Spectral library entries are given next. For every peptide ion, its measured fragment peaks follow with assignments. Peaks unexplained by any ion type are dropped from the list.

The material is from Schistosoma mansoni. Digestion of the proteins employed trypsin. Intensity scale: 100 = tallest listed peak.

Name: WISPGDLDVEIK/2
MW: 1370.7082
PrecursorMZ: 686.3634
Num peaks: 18
129.102 23 y1-H2O
130.086 11 y1-NH3
147.113 18 y1
159.092 65 imm(W)
185.092 5 int. SP
229.118 6 int. DL
260.197 26 y2
270.108 9 int. PGD
272.176 100 a2
300.171 18 b2
387.201 8 b3
488.309 15 y4
498.220 19 int. PGDLD
603.336 9 y5
716.420 10 y6
888.469 27 y8
985.519 47 y9
1072.552 62 y10
Assignment confidence: confident

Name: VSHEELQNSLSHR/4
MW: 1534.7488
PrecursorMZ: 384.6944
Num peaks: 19
110.070 27 imm(H)
158.092 5 y1-NH3
175.119 40 y1
197.104 4 int. SH-CO
207.088 4 int. SH-H2O
225.098 43 int. SH
267.109 7 int. HE
312.178 18 y2
354.142 11 int. SHE
382.185 3 y3-NH3
399.210 100 y3
453.210 8 b4
483.184 29 int. SHEE
512.294 32 y4
582.252 21 b5
599.326 28 y5
695.342 10 b6
713.370 19 y6
824.404 7 y7-NH3
Assignment confidence: confident

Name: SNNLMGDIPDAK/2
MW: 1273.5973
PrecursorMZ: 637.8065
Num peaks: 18
104.053 13 imm(M)
129.102 42 y1-H2O
130.087 5 y1-NH3
147.113 13 y1
200.140 17 y2-H2O
202.082 45 b2
213.087 6 int. PD
218.150 37 y2
284.125 6 int. PDA
299.099 11 b3-NH3
304.096 9 int. MGD
316.126 24 b3
412.219 8 y4-H2O
429.210 9 b4
430.230 100 y4
543.313 25 y5
715.362 28 y7
846.403 54 y8
Assignment confidence: confident

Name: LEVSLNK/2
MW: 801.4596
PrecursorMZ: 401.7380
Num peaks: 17
72.081 15 imm(V)
84.045 8 imm(E-H2O)
84.081 17 imm(K-NH3)
86.097 100 imm(L/I)
87.056 5 imm(N)
101.107 5 imm(K)
102.055 5 imm(E)
129.102 28 y1-H2O
130.086 5 y1-NH3
147.113 14 y1
215.139 42 a2
243.134 16 b2
244.130 5 y2-NH3
261.155 16 y2
374.240 5 y3
461.272 18 y4
560.339 19 y5
Assignment confidence: confident